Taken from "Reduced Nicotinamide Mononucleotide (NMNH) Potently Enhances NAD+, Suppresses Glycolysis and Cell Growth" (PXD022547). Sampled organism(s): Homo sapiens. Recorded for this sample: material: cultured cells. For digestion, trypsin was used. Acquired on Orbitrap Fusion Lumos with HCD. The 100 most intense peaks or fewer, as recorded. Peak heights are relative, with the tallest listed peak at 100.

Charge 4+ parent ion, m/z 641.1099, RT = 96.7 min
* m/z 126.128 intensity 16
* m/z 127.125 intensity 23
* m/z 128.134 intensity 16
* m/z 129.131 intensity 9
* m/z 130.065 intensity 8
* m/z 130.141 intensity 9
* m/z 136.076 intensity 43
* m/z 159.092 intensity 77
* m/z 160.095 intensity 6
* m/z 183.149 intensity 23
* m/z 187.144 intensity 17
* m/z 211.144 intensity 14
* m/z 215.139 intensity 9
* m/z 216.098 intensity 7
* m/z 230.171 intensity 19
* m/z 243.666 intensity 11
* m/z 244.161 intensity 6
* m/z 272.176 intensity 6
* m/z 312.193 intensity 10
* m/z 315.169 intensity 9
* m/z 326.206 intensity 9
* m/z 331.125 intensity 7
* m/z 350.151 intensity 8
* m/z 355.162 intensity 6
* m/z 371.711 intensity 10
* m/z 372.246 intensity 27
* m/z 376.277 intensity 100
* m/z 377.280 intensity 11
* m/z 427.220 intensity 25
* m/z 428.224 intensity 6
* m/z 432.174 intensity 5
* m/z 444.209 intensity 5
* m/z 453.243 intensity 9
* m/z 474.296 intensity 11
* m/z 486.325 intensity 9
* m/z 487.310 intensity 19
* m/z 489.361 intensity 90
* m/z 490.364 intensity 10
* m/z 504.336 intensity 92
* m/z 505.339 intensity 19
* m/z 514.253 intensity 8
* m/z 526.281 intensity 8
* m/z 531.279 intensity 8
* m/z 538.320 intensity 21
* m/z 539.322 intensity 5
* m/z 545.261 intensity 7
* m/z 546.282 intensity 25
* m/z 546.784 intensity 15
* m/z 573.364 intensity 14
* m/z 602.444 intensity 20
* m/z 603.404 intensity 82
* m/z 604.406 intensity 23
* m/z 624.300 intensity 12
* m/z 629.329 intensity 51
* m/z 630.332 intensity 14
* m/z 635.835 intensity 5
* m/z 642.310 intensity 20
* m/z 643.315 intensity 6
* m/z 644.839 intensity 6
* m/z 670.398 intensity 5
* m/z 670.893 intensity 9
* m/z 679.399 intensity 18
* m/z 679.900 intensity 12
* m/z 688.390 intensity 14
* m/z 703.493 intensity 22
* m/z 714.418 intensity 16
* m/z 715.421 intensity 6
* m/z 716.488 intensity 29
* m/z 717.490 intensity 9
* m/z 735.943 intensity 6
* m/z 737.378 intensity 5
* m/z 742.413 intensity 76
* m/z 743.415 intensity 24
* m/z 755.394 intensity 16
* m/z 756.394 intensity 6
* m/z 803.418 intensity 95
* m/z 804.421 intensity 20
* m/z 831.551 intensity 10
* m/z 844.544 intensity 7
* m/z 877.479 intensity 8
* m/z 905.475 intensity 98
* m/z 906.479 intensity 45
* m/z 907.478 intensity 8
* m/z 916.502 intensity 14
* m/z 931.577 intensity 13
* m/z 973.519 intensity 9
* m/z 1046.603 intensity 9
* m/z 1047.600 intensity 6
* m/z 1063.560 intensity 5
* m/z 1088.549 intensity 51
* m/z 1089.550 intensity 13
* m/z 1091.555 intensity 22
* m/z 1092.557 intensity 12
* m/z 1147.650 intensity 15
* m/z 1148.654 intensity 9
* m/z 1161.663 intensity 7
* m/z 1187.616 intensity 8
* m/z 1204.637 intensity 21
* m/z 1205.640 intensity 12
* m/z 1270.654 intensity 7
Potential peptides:
- [TMT6plex]-AAPC[Carbamidomethyl]IYWLPLTDSQIVQK[TMT6plex], confident, 99%
Mods: a TMT 6/10/11-plex tag on the N-terminus, carbamidomethylation on C4 and a TMT 6/10/11-plex tag on K18; Chemical formula: C113[13C]8H191N25[15N]2O31S; Monoisotopic mass: 2560.4129 Da; Precursor error: -0.9 ppm; Explained intensity: 68%; Backbone bonds with an ion: 14 of 17; Protein: Apoptotic chromatin condensation inducer in the nucleus (ACIN1, Q9UKV3); Measured neutral mass: 2560.410 Da
Assignments: 126.13 (reporter ion), 127.13 (reporter ion), 128.13 (reporter ion), 129.13 (reporter ion), 130.14 (reporter ion), 136.08 (Imm-Y), 159.09 (Imm-W), 160.10 (Imm-W iso1), 183.15 (int LP-28), 187.14 (int LT-28), 211.14 (int LP), 215.14 (int LT), 216.10 (int SQ), 230.17 (intact tag), 244.16 (y2-17^2), 312.19 (int PLT), 331.13 (int DSQ), 350.15 (int YW), 372.25 (b2), 376.28 (y1), 377.28 (y1 iso1), 427.22 (int PLTD), 428.22 (int PLTD iso1), 432.17 (int TDSQ), 444.21 (int DSQI), 486.33 (y2-18), 487.31 (y2-17), 504.34 (y2), 505.34 (y2 iso1), 514.25 (int PLTDS), 603.40 (y3), 604.41 (y3 iso1), 629.33 (b4), 630.33 (b4 iso1), 642.31 (int PLTDSQ), 643.32 (int PLTDSQ iso1), 670.40 (y10-18^2), 670.89 (y10-17^2), 679.40 (y10^2), 679.90 (y10^2 iso1), 714.42 (a5), 715.42 (a5 iso1), 716.49 (y4), 717.49 (y4 iso1), 735.94 (y11^2), 742.41 (b5), 743.42 (b5 iso1), 844.54 (y5), 877.48 (a6), 905.48 (b6), 906.48 (b6 iso1), 907.48 (b6 iso2), 931.58 (y6), 1046.60 (y7), 1047.60 (y7 iso1), 1063.56 (a7), 1091.56 (b7), 1092.56 (b7 iso1), 1147.65 (y8), 1148.65 (y8 iso1), 1204.64 (b8), 1205.64 (b8 iso1)
Apparently also in the isolation window: [TMT6plex]-MLVDDIGDVTITNDGATILK[TMT6plex]/4 at m/z 641.36, with 474.30 (b2), 489.36 (y2), 573.36 (b3), 602.44 (y3), 688.39 (b4), 703.49 (y4), 803.42 (b5), 831.55 (y6), 916.50 (b6), 973.52 (b7), 1088.55 (b8), 1161.66 (y9), 1187.62 (b9)